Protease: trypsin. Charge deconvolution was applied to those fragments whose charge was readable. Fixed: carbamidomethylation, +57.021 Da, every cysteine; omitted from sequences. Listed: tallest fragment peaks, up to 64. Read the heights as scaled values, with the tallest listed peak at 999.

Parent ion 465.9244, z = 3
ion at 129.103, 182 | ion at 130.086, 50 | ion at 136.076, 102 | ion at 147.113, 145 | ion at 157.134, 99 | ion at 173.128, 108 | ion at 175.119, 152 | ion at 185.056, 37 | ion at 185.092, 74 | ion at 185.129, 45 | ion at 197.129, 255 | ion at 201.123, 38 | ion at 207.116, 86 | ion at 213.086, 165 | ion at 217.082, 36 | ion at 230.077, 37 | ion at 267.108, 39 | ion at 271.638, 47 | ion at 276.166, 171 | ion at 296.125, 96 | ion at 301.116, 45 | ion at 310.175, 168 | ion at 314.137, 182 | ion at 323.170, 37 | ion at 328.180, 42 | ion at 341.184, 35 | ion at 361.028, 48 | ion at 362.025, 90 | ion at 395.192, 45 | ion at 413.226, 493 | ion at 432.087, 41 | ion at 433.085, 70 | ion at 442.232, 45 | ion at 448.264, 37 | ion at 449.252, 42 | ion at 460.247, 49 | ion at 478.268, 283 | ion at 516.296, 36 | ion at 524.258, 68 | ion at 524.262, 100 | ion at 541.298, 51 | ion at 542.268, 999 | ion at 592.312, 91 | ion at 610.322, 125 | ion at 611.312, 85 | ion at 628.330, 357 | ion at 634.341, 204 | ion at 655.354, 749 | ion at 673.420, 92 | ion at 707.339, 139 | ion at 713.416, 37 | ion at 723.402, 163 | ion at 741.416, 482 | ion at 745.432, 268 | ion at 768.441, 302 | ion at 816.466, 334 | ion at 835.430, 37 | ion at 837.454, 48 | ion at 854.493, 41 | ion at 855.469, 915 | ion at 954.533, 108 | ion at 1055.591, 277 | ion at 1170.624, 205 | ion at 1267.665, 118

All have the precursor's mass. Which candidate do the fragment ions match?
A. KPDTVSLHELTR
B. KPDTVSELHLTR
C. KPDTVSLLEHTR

Chosen: C (KPDTVSLLEHTR).

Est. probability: 99%
Assignments: 542.268 = y4; 855.469 = y7; 655.354 = y5; 413.226 = y3; 741.416 = b7; 628.330 = b6; 768.441 = y6; 1055.591 = y9; 1170.624 = y10; 634.341 = y11²⁺; 314.137 = int. PDT; 276.166 = y2; 213.086 = int. PD; 723.402 = b7-H2O; 175.119 = y1; 610.322 = b6-H2O; 1267.665 = y11; 954.533 = y8; 173.128 = int. TV-CO; 296.125 = int. PDT-H2O; 207.116 = y3²⁺; 611.312 = b6-NH3; 185.092 = int. PD-CO; 524.258 = y4-H2O; 541.298 = b5; 460.247 = precursor-NH3³⁺; 837.454 = y7-H2O; 271.638 = y4²⁺; 442.232 = b4; 328.180 = y5²⁺; 854.493 = b8; 267.108 = int. EH; 201.123 = int. TV; 323.170 = b3-H2O; 713.416 = a7; 217.082 = int. DT; 341.184 = b3